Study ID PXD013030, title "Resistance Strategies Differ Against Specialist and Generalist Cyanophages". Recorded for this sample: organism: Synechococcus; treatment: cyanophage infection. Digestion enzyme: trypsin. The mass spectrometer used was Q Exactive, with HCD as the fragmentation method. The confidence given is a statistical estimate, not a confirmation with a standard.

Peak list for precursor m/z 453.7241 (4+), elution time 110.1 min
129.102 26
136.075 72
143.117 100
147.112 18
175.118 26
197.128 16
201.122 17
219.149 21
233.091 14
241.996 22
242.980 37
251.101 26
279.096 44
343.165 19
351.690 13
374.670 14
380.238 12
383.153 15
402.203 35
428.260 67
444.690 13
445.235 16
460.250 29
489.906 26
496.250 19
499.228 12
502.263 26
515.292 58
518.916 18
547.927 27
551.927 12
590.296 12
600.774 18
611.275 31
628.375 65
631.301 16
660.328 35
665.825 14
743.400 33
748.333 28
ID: LSSH[+57.0215]LQNNIHDFSSR
Confidence in the match: toss-up
Other contenders: [+57.0215]-LSSHLQNNIHDFSSR - long shot
The site of the modification is ambiguous.
Measured neutral mass: 1810.867 Da
Peak identities under the best match:
y1: 175.12
b2: 201.12
y6^2: 374.67
y4: 496.25
y10-17^2: 600.77
y5: 611.28
y11^2: 665.83
y6: 748.33